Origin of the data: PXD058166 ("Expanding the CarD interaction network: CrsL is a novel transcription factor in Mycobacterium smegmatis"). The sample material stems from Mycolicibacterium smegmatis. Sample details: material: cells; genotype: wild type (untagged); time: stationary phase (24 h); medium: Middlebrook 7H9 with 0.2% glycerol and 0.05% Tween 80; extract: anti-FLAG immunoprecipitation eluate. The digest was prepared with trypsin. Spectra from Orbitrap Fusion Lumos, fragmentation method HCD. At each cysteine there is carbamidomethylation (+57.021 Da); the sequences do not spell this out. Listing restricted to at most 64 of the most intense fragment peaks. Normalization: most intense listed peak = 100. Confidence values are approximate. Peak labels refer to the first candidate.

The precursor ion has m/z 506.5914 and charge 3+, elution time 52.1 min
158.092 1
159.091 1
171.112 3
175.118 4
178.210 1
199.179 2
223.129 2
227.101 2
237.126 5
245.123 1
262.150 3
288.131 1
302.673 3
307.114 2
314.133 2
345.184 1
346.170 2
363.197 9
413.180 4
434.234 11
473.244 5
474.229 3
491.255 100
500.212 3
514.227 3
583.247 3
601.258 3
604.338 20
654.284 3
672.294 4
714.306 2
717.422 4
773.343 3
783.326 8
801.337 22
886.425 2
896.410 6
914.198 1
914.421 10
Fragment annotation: {"y1 +R": 175.12, "y2 +S": 262.15, "y3 +T": 363.20, "y4 +A": 434.23, "y5 +G": 491.26, "y6 +L": 604.34, "y6++": 302.67, "y7 +L": 717.42, "b3 +SPE": 314.13, "b4 +W": 500.21, "b5 +T": 601.26, "b6 +A": 672.29, "b7 +E": 801.34, "b8 +L": 914.42, "y1-NH3": 158.09, "y2-NH3": 245.12, "y3-H2O": 345.18, "y3-NH3": 346.17, "y5-H2O": 473.24, "y5-NH3": 474.23, "y5-H2O++": 237.13, "b5-H2O": 583.25, "b6-H2O": 654.28, "b7-H2O": 783.33, "b8-H2O": 896.41, "a7": 773.34, "a8": 886.43, "internal-LG": 171.11, "internal-PE": 227.10, "internal-WT": 288.13, "internal-PEW": 413.18, "internal-PEWT": 514.23, "internal-PEWTAE": 714.31, "W immonium": 159.09}
Candidate peptides: {"SPEWTAELLGATSR": 0.99}
Calculated mass: 1516.7522 Da
Error: +0.1 ppm
Bond coverage: 11 of 13
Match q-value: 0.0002
Protein match: tRNA pseudouridine synthase A (truA, I7FGI9)
Organism: Mycolicibacterium smegmatis
Neutral mass: 1516.752 Da
Residues whose order the peaks leave open: S1-E3